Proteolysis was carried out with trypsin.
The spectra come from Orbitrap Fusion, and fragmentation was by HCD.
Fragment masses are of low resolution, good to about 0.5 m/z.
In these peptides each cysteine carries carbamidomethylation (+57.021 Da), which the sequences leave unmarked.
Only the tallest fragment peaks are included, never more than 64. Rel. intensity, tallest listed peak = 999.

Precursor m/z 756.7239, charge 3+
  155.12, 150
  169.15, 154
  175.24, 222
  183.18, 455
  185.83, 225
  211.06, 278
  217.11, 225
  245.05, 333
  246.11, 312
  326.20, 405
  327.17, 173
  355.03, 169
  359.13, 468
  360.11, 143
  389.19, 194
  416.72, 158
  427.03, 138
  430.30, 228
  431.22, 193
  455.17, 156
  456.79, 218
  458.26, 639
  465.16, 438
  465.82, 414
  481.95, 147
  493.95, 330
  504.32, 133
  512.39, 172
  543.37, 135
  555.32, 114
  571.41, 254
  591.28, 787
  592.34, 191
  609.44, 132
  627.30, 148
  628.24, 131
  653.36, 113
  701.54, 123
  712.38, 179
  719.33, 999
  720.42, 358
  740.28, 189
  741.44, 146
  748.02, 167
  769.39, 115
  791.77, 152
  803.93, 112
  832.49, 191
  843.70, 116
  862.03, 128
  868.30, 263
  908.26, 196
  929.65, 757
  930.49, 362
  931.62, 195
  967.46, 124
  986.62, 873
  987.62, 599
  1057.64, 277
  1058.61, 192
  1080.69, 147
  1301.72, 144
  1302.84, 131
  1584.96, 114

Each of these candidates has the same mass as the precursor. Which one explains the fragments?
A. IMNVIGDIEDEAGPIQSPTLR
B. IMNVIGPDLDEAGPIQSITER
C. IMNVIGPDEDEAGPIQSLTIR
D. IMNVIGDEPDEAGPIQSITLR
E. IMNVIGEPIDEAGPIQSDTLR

IMNVIGEPIDEAGPIQSDTLR, candidate E.

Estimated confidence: 0.99
Fragment assignments: 175.24 is y1; 389.19 is y3; 504.32 is y4; 591.28 is y5; 719.33 is y6; 832.49 is y7; 416.72 is y7(2+); 929.65 is y8; 465.16 is y8(2+); 986.62 is y9; 493.95 is y9(2+); 1057.64 is y10; 1301.72 is y12; 245.05 is b2; 359.13 is b3; 458.26 is b4; 571.41 is b5; 967.46 is b9; 217.11 is a2; 430.30 is a4; 543.37 is a5; 360.11 is b3 iso1; 592.34 is y5 iso1; 720.42 is y6 iso1; 930.49 is y8 iso1; 987.62 is y9 iso1; 1058.61 is y10 iso1; 1302.84 is y12 iso1